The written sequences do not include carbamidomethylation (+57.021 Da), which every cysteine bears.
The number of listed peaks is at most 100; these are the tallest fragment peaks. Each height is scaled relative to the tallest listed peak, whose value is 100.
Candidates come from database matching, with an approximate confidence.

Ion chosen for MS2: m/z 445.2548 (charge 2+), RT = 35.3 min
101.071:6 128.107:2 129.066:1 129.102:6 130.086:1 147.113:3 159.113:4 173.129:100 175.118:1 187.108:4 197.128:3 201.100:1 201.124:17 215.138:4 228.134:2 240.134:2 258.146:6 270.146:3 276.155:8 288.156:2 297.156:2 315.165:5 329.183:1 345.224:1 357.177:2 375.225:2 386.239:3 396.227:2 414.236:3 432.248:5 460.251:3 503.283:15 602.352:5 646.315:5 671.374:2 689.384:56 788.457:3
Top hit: TVSVAGVEK
Confidence: 0.99
Elemental formula: C38H68N10O14
Mass error: +3.8 ppm
Share of listed intensity explained: 89%
Bond coverage: 8 of 8
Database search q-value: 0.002
Organism: Hypsibius exemplaris
Residues the ladder does not order: none
Peak annotations: y1 at 147.113, y2 at 276.155, y3 at 375.225, y4 at 432.248, y5 at 503.283, y6 at 602.352, y7 at 689.384, y8 at 788.457, b2 at 201.124, b3 at 288.156, y1-H2O at 129.102, y1-NH3 at 130.086, y2-H2O at 258.146, y4-H2O at 414.236, y7-H2O at 671.374, b3-H2O at 270.146, a2 at 173.129, internal-AG-CO at 101.071, internal-AG at 129.066, internal-VS-CO at 159.113, internal-VS at 187.108, internal-VAG at 228.134, internal-SVAG at 315.165, internal-AGVE at 357.177

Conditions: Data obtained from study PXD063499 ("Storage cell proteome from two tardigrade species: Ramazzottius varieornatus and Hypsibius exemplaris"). Species listed for the study: Ramazzottius varieornatus and Hypsibius exemplaris. The sample was digested using trypsin. Acquisition details: instrument Orbitrap Exploris 480, fragmentation HCD.